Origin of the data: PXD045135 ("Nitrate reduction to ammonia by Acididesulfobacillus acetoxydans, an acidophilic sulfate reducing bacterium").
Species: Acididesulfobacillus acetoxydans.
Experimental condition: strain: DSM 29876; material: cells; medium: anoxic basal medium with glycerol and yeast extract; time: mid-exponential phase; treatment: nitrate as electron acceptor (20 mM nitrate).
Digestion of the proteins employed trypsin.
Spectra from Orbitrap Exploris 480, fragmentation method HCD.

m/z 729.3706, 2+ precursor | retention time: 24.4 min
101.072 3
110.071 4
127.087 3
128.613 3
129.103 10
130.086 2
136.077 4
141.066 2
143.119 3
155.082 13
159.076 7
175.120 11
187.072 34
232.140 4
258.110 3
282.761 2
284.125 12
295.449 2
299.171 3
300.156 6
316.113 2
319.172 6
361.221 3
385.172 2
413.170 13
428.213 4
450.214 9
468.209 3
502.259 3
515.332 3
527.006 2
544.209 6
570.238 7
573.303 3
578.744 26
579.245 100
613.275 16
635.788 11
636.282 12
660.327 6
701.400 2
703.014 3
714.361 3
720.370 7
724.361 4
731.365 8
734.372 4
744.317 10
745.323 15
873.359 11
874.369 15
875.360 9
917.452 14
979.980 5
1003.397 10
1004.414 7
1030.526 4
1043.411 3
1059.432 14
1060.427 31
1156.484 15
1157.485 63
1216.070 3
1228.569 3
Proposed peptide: AVQELWASAPTER
Certainty: fairly confident
Formula: C64H100N18O21
Calculated monoisotopic mass: 1456.7310 Da
Explained intensity: 12%
Source protein: NADP-dependent oxidoreductase domain protein (DEACI_1001, A0A8S0W258)
Position in protein: 219-231
Order not fixed by the main ion series: A1-Q3, P10-E12
Ions assigned: y8 = 917.452 | y1 = 175.120 | y8-18^2 = 450.214 | y7 = 731.365 | p-18^2 = 720.370 | y6 = 660.327 | y9 = 1030.526 | b4 = 428.213 | y4 = 502.259 | y5 = 573.303 | a2 = 143.119 | b3 = 299.171 | imm. Q = 101.072
Probably mixed in: GELPGEEMYMSGR (2+, m/z 728.32): b2 = 187.072 | y2 = 232.140 | b3 = 300.156 | y3 = 319.172 | y5 = 613.275 | y6 = 744.317 | y7 = 873.359